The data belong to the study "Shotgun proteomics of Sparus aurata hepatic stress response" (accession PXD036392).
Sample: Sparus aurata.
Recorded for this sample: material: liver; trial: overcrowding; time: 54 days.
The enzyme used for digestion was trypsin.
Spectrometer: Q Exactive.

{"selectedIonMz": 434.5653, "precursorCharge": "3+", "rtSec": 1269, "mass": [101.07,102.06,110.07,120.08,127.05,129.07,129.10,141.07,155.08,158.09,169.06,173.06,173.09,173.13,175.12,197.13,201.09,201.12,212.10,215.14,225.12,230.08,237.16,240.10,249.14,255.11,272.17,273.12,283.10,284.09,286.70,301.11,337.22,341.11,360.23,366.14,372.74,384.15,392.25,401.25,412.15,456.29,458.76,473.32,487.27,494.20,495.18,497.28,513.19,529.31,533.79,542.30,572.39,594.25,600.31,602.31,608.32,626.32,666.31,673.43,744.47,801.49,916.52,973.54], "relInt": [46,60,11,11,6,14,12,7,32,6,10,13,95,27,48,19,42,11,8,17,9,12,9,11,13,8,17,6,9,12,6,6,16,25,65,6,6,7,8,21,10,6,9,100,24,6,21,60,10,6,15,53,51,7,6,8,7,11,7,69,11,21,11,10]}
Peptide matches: {"AEQGDGATVLGKR": "almost certain"}
Precursor error: +0.4 ppm | Matched intensity: 67% | Bonds covered: 10 of 12 | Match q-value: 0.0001 | Source protein: Dimethylglycine dehydrogenase, mitochondrial (DMGDH, A0A671VKX2) | Protein's organism: Sparus aurata | Order not fixed by the main ion series: A1-E2, G11-K12
Fragment ions: 175.12 y(1); 360.23 y(3); 473.32 y(4); 237.16 y(4)²⁺; 572.39 y(5); 286.70 y(5)²⁺; 673.43 y(6); 337.22 y(6)²⁺; 744.47 y(7); 372.74 y(7)²⁺; 801.49 y(8); 401.25 y(8)²⁺; 916.52 y(9); 458.76 y(9)²⁺; 973.54 y(10); 487.27 y(10)²⁺; 201.09 b(2); 158.09 y(1)-NH3; 456.29 y(4)-NH3; 392.25 y(8)-H2O²⁺; 542.30 y(11)-H2O²⁺; 173.09 a(2); 129.07 GA internal; 173.06 GD internal; 173.13 TV-CO internal; 201.12 TV internal; 230.08 GDG internal; 301.11 QGD internal; 101.07 imm(Q); 102.06 imm(E)